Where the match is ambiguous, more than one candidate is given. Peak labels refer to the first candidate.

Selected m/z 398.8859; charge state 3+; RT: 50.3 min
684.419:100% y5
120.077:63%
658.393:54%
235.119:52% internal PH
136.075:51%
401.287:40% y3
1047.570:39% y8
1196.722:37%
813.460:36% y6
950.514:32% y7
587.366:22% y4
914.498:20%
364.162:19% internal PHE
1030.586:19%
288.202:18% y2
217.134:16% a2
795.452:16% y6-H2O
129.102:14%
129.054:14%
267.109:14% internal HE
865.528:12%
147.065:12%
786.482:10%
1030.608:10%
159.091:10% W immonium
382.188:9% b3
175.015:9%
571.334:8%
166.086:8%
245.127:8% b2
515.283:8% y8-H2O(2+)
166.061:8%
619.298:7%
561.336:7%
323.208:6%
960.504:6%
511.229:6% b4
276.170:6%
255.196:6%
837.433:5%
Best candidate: FPHEPWLRL
ID confidence: 0.99
Also possible: none found
Calculated monoisotopic mass: 1193.6346 Da
Backbone bonds with an ion: 7 of 8
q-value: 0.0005
Protein: Phosphatidylinositol N-acetylglucosaminyltransferase subunit Q (PIGQ, Q9BRB3)
Organism: Homo sapiens
Order not fixed by the main ion series: R8-L9
Likely co-fragmented peptide: YPFKPPKVAF (3+), giving 166.086 y1, 561.336 y5, 658.393 y6, 786.482 y7, 1030.608 y9

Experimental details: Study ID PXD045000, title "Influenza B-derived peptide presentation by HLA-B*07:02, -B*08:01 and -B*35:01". The sample was sourced from Homo sapiens. Recorded for this sample: strain: C1R.B*07:02; material: B-lymphoblastoid cells; genotype: transfected with HLA-B*07:02; treatment: uninfected; extract: HLA class I peptides immunopurified with W6/32 antibody; fraction: pool 3. Enzyme: none (no digestion step). Tandem mass spectra were obtained on Q Exactive.